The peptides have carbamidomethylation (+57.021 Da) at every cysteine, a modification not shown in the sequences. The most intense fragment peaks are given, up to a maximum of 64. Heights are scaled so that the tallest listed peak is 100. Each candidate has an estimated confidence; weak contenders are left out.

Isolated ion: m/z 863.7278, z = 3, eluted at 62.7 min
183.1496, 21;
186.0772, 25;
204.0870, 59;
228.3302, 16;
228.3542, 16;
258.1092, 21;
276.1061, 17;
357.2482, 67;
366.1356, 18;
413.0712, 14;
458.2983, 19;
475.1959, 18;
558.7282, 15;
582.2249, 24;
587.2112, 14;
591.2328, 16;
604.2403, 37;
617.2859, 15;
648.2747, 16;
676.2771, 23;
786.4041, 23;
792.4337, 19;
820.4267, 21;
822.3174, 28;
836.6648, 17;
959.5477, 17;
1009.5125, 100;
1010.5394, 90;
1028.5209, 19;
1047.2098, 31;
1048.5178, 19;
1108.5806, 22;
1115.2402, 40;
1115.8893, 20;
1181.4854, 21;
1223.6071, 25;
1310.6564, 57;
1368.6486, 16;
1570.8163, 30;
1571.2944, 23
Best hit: AQM[+15.9949]QEAM[+15.9949]TQEVSDVFSDTTTPIK (prob. 0.90)
Formula: C107H173N27O43S2 | Calculated mass: 2588.1622 Da | Mass error: -0.2 ppm | Intensity explained: 35% | Backbone bonds with an ion: 9 of 22 | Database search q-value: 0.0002 | Protein match: Vinculin (Vcl, Q64727) | Location: 585-607 | Organism: Mus musculus | Order not fixed by the main ion series: A1-Q4, A6-M7, T8-V11, F15-T19, P21-K23
Fragment matches:
183.1496, 21 [n/a];
186.0772, 25 [n/a];
204.0870, 59 [n/a];
228.3302, 16 [n/a];
228.3542, 16 [n/a];
258.1092, 21 [n/a];
276.1061, 17 [n/a];
357.2482, 67 [y3];
366.1356, 18 [n/a];
413.0712, 14 [n/a];
458.2983, 19 [y4];
475.1959, 18 [b4];
558.7282, 15 [n/a];
582.2249, 24 [n/a];
587.2112, 14 [b5-NH3];
591.2328, 16 [n/a];
604.2403, 37 [b5];
617.2859, 15 [n/a];
648.2747, 16 [n/a];
676.2771, 23 [n/a];
786.4041, 23 [n/a];
792.4337, 19 [n/a];
820.4267, 21 [n/a];
822.3174, 28 [b7];
836.6648, 17 [n/a];
959.5477, 17 [n/a];
1009.5125, 100 [y9];
1010.5394, 90 [n/a];
1028.5209, 19 [n/a];
1047.2098, 31 [n/a];
1048.5178, 19 [n/a];
1108.5806, 22 [y10];
1115.2402, 40 [n/a];
1115.8893, 20 [n/a];
1181.4854, 21 [n/a];
1223.6071, 25 [y11];
1310.6564, 57 [y12];
1368.6486, 16 [n/a];
1570.8163, 30 [n/a];
1571.2944, 23 [n/a]

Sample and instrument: In terms of species, the sample is from Mus musculus. Conditions of this sample: material: platelet lysate; extract: HILIC glycopeptide enrichment of tryptic peptides. Proteins were digested with trypsin. Fragment spectra were generated by HCD and measured on Orbitrap Exploris 480.